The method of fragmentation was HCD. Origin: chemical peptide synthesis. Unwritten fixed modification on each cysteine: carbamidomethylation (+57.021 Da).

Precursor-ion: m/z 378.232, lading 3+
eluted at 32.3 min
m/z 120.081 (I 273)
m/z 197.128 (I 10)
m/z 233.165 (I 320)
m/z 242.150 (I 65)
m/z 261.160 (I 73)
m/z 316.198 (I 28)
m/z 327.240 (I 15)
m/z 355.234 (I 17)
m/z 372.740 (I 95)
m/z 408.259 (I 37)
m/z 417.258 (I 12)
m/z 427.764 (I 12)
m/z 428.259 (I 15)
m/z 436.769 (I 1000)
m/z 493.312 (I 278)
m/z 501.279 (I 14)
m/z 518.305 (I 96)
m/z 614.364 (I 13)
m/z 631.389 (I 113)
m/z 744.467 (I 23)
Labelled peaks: immonium F at 120.081, a(2) at 233.165, int LGA at 242.150, b(2) at 261.160, y(5)++ at 316.198, int LGAI at 355.234, y(6)++ at 372.740, y(7)++ at 408.259, y(3) at 417.258, b(8)-H2O++ at 427.764, b(8)-NH3++ at 428.259, b(8)++ at 436.769, y(9)++ at 493.312, y(4)-NH3 at 501.279, y(4) at 518.305, y(5)-NH3 at 614.364, y(5) at 631.389, y(6) at 744.467
Candidate: FLGAIITRNK
Probability correct: 99%
Modified residues: none | Calculated monoisotopic mass: 1131.6764 Da | Explained intensity: 99% | Backbone bonds with an ion: 8 of 9 | Measured neutral mass: 1131.674 Da